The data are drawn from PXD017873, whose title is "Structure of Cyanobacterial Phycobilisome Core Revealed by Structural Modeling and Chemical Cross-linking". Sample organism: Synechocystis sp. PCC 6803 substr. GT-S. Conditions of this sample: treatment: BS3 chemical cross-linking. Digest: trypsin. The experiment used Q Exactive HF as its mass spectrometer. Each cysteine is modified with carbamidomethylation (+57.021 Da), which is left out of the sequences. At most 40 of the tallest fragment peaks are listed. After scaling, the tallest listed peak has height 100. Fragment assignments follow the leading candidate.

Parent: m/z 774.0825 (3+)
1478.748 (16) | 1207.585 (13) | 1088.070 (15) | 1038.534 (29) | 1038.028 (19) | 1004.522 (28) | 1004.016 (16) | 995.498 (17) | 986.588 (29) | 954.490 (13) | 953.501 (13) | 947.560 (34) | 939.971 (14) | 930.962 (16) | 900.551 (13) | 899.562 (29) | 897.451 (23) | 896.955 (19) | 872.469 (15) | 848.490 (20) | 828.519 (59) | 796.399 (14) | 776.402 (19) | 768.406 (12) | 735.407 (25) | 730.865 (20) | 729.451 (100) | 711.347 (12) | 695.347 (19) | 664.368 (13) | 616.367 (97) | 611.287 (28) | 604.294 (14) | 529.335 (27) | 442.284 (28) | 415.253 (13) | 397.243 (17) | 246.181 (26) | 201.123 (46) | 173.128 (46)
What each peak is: 246.181: y2 +VK, 173.128: y3++ +V, 529.335: y5 +SP, 616.367: y6 +S, 729.451: y7 +L, 828.519: y8 +V, 899.562: y9 +A, 986.588: y10 +S, 896.955: y17++, 953.501: y18++ +L, 1004.016: y19++ +T, 201.123: b2 +SL, 415.253: b4 +LT, 995.498: y19-NH3++, 397.243: b4-H2O, 768.406: prec-NH3+++, 897.451: y17++ iso1, 1004.522: y19++ iso1
Match: SLLTLLQDSPDLSAVLSSPVVK with a calcium ion in place of two protons (+37.947 Da); the site is not settled - 0.90
Protein match: ATP synthase subunit delta (atpH, P27180); Residues: 37-58; Organism: Synechocystis sp.; Neutral mass: 2319.226 Da